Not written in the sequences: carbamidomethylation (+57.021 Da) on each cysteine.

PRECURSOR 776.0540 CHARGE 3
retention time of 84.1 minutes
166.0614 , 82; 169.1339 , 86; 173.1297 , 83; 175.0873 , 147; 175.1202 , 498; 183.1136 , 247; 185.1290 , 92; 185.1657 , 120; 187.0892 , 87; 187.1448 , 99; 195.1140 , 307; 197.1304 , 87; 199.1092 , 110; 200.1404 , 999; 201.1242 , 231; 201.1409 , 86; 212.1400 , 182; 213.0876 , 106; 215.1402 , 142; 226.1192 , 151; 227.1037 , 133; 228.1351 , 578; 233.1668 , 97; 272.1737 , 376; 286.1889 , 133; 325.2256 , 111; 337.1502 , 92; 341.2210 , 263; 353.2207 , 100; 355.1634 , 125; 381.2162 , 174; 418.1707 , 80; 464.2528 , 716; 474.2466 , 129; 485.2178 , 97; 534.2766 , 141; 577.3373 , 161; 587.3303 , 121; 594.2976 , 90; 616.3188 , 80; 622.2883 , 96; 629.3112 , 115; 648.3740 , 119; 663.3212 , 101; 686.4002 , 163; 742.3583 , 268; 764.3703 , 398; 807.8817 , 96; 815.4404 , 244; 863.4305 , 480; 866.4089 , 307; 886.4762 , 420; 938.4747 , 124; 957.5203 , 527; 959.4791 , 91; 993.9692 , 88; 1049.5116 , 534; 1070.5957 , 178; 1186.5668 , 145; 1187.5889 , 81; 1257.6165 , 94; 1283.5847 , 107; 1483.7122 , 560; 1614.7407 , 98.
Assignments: [(200.1404, "a2"), (228.1351, "b2"), (1483.7122, "y12"), (1049.5116, "y8"), (175.1202, "y1"), (863.4305, "y7"), (764.3703, "y6"), (742.3583, "y12 2+"), (341.2210, "b3"), (183.1136, "int(VT-H2O)"), (201.1242, "int(VT)"), (1186.5668, "y9"), (534.2766, "y4"), (227.1037, "int(PE)"), (629.3112, "y10 2+"), (199.1092, "int(PE-CO)"), (663.3212, "y5"), (1614.7407, "y13"), (807.8817, "y13 2+"), (1257.6165, "y10"), (173.1297, "int(VT-CO)"), (418.1707, "y3-NH3")]
Leading candidate: NLIENKMPEAHWVTEVMER - 0.99
Elemental formula: C101H160N28O31S2
Theoretical neutral mass: 2325.1246 Da
Mass error: +6.7 ppm
Bonds covered: 12 of 18
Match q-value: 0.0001
Source protein: Nitrite oxidoreductase subunit A (narG, Q1PZD8)
Protein positions: 308-326
Taxon: Kuenenia stuttgartiensis
Measured neutral mass: 2325.140 Da

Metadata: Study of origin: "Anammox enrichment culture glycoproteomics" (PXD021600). Organisms in this study: Candidatus Kuenenia stuttgartensis and Candidatus Brocadia sapporoensis. The sample: material: enrichment culture biomass. The digest was prepared with trypsin. Instrument used: Q Exactive. Fragmentation used: HCD.